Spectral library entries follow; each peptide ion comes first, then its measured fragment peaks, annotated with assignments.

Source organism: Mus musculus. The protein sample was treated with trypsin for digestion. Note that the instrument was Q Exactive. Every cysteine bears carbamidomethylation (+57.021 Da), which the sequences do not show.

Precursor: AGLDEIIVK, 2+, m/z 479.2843
<peaks>
(130.087, 9.2) (y1-NH3)
(143.118, 74.9)
(147.113, 27.6) (y1)
(201.124, 9.5)
(223.063, 4.3)
(229.118, 8.6)
(233.165, 8.2)
(243.134, 4.6)
(245.077, 43.2)
(246.182, 44.9) (y2)
(256.202, 22.2)
(261.160, 8.9)
(286.140, 9.8) (internal GLD)
(299.062, 4.6)
(338.688, 4.1)
(345.224, 4.6)
(356.219, 4.5) (internal EII)
(358.161, 71.4) (internal LDE)
(359.266, 19.0) (y3)
(415.182, 8.4) (internal GLDE)
(443.251, 7.4)
(471.245, 40.1) (internal LDEI)
(472.349, 21.6) (y4)
(474.268, 16.5)
(482.261, 8.1)
(500.271, 7.2)
(528.267, 8.3)
(548.271, 4.5)
(570.313, 7.7)
(579.316, 10.3)
(589.295, 12.8)
(598.367, 18.4)
(601.392, 34.6) (y5)
(658.356, 7.8)
(676.367, 43.1)
(702.380, 27.8)
(716.419, 100.0) (y6)
(789.413, 35.3)
(829.502, 17.9) (y7)
(886.526, 30.6) (y8)
</peaks>
Confidence: 99%